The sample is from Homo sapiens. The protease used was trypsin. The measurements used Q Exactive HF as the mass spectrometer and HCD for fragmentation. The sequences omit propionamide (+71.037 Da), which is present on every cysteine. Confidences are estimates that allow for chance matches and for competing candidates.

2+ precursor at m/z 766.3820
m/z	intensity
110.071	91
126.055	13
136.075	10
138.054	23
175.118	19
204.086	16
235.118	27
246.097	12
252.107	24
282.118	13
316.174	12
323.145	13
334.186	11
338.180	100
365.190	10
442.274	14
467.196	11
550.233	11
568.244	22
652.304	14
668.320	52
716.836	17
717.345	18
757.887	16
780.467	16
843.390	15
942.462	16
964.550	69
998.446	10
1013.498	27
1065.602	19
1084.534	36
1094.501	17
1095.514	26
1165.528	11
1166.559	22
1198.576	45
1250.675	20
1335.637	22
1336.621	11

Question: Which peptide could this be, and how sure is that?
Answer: {"VPHNAAVQVYDYR": "probable"}

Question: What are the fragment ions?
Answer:
- 175.118: y(1)
- 338.180: y(2)
- 843.390: y(6)
- 942.462: y(7)
- 1013.498: y(8)
- 1084.534: y(9)
- 1198.576: y(10)
- 1335.637: y(11)
- 668.320: y(11)++
- 334.186: b(3)
- 316.174: b(3)-H2O
- 235.118: internal PH
- 252.107: internal HN
- 323.145: internal HNA
- 110.071: imm(H)
- 136.075: imm(Y)
Likely co-fragmented peptide: GSHGQTPSPGALPLGR/2 at m/z 766.40, with b(3) 282.118, y(4) 442.274, b(5) 467.196, b(6) 568.244, y(8) 780.467, y(10) 964.550, y(11) 1065.602, y(13) 1250.675